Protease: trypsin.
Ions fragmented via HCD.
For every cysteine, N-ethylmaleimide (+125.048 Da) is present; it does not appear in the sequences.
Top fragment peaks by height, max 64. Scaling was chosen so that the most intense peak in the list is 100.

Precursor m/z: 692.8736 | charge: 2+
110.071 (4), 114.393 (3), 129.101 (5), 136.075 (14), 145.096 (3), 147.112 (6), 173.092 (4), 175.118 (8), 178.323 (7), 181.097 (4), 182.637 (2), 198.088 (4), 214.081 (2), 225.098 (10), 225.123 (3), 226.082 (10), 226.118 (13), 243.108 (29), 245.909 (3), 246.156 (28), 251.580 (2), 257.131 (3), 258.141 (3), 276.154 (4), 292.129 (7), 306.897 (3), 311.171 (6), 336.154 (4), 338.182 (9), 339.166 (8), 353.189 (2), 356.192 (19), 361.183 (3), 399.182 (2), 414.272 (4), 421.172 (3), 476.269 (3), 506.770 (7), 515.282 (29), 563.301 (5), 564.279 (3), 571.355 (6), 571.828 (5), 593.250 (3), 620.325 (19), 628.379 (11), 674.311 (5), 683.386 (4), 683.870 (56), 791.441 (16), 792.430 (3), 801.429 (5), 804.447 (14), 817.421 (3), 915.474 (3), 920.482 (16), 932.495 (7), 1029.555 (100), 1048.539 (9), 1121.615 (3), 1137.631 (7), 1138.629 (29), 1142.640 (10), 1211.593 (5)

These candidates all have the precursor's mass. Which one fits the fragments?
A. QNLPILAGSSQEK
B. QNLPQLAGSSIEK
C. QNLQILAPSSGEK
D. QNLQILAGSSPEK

B - QNLPQLAGSSIEK.

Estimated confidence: confident, 99%
Peak annotations: 129.101 -> y1-H2O+, 147.112 -> y1+, 225.098 -> b2-H2O+, 226.082 -> b2-NH3+, 226.118 -> internal PQ, 243.108 -> b2+, 258.141 -> y2-H2O+, 276.154 -> y2+, 338.182 -> b3-H2O+, 339.166 -> b3-NH3+, 356.192 -> b3+, 476.269 -> y4+, 506.770 -> y10-NH3++, 515.282 -> y10++, 563.301 -> y5+, 564.279 -> b5-NH3+, 571.828 -> y11++, 620.325 -> y6+, 683.870 -> precursor-H2O++, 804.447 -> y8+, 915.474 -> y9-NH3+, 932.495 -> y9+, 1029.555 -> y10+, 1142.640 -> y11+